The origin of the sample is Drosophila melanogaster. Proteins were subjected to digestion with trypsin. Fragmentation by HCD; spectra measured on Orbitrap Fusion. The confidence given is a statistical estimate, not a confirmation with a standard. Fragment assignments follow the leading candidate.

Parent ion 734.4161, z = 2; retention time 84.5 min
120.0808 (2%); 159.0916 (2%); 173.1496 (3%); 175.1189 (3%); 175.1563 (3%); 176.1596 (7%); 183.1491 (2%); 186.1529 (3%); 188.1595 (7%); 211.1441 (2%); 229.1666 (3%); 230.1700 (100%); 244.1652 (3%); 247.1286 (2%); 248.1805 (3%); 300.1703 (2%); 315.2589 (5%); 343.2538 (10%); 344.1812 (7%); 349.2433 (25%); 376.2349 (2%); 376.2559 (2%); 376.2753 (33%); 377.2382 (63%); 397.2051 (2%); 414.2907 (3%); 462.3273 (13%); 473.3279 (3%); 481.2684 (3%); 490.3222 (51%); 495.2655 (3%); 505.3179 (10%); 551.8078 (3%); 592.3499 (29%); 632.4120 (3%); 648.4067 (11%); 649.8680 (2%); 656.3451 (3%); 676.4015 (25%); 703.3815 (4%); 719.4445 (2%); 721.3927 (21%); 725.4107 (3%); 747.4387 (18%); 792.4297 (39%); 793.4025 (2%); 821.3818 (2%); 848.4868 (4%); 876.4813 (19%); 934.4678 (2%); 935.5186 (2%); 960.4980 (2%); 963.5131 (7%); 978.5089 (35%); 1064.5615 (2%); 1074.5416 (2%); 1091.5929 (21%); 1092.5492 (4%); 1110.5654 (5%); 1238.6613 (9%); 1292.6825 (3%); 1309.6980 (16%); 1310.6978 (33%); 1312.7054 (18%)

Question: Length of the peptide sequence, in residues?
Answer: The peptide is 8 residues long.

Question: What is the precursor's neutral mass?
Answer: 1466.818 Da, calculated as (m/z − 1.00728) × 2.

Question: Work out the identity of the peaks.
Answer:
376.2753  y1 +K(+229.16)
505.3179  y2 +E
592.3499  y3 +S
721.3927  y4 +E
792.4297  y5 +A
978.5089  y6 +W
1091.5929  y7 +L
377.2382  b1 +(+229.16)-F
490.3222  b2 +L
676.4015  b3 +W
747.4387  b4 +A
876.4813  b5 +E
963.5131  b6 +S
1092.5492  b7 +E
703.3815  y4-H2O
960.4980  y6-H2O
1074.5416  b7-H2O
349.2433  a1
462.3273  a2
648.4067  a3
719.4445  a4
848.4868  a5
935.5186  a6
1064.5615  a7
725.4107  prec-H2O(2+)
300.1703  int. LW
120.0808  imm. F
159.0916  imm. W
230.1700  whole tag

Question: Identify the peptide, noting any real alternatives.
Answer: (+229.16)-FLWAESEK(+229.16), 99%

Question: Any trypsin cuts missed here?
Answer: None were missed.